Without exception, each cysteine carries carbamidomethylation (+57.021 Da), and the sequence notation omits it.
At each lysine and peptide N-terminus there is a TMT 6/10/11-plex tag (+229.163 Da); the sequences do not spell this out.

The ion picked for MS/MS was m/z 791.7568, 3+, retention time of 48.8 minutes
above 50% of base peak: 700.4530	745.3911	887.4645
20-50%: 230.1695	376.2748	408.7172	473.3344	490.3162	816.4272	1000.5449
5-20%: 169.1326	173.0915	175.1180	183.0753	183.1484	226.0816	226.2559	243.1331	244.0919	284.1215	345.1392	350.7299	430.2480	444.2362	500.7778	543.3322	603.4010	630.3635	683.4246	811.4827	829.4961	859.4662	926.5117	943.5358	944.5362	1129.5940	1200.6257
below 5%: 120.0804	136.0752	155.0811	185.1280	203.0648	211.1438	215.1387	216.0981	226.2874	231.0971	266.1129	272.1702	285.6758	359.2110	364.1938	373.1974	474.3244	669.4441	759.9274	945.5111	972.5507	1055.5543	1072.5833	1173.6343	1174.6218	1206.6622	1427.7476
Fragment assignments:
376.2748 y1+
490.3162 y2+
603.4010 y3+
700.4530 y4+
350.7299 y4++
829.4961 y5+
943.5358 y6+
1072.5833 y7+
1173.6343 y8+
359.2110 b1+
430.2480 b2+
543.3322 b3+
630.3635 b4+
745.3911 b5+
816.4272 b6+
887.4645 b7+
1000.5449 b8+
1129.5940 b9+
1200.6257 b10+
683.4246 y4-NH3+
811.4827 y5-H2O+
926.5117 y6-NH3+
1055.5543 y7-NH3+
859.4662 a7+
972.5507 a8+
155.0811 AT-H2O internal
173.0915 AT internal
183.1484 PL-CO internal
185.1280 AI internal
203.0648 SD internal
211.1438 PL internal
215.1387 LE-CO internal
216.0981 EN-CO internal
226.0816 EN-H2O internal
231.0971 TE internal
243.1331 LE internal
244.0919 EN internal
345.1392 TEN internal
230.1695 whole tag
944.5362 y6+ M+1
Leading candidate: EAISDAALEATENEPLNK
Certainty: confident
Elemental formula: C96[13C]8H171N23[15N]2O37 | Calculated monoisotopic mass: 2372.2477 Da | Precursor error: +0.4 ppm | Intensity explained: 81% | Bond coverage: 17 of 17 | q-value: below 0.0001 | Species: Homo sapiens | Measured neutral mass: 2372.249 Da

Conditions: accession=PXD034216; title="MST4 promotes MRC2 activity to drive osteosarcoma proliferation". Origin (species): Homo sapiens. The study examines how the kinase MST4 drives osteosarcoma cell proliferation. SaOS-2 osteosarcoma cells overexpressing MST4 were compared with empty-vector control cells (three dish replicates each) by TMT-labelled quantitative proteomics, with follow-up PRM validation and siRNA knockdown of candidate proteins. The sample: strain: SaOS-2; material: osteosarcoma cells; tmt mix: MST4 overexpression and empty vector control, three replicates each. Proteolysis was carried out with trypsin. Run on Orbitrap Fusion, fragmented with HCD.